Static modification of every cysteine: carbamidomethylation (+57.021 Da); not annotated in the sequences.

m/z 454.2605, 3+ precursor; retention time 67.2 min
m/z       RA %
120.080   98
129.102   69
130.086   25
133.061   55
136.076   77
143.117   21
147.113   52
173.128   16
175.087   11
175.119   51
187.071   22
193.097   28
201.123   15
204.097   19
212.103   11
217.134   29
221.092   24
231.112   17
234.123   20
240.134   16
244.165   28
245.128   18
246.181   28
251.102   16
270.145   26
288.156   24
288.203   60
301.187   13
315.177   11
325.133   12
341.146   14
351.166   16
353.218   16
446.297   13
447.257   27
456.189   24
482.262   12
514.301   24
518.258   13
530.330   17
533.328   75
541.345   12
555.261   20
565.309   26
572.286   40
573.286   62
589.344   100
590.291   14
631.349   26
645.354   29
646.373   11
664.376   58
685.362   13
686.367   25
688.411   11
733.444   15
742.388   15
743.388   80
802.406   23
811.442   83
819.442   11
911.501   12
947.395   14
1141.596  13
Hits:
- EKLEQSLSSLVK, probability 90%
Mods: none
Intensity explained: 17%
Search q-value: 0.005
Measured neutral mass: 1359.760 Da
Assignments: 129.102 [y1-H2O]; 130.086 [y1-NH3]; 147.113 [y1]; 240.134 [b2-H2O]; 246.181 [y2]; 353.218 [b3-H2O]; 446.297 [y4]; 482.262 [b4-H2O]; 533.328 [y5]; 733.444 [y7]

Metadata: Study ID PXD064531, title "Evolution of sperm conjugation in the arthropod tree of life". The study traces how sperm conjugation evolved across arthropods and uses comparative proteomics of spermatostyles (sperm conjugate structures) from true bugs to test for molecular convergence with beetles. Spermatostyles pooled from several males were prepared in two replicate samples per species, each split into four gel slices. Recorded for this sample: organism: Cuerna striata; material: spermatostyles (pooled from several males); extract: SDS-PAGE gel slice, in-gel tryptic digest; fraction: gel slice 2. Enzyme used for proteolysis: trypsin. Recorded on Orbitrap Fusion Lumos.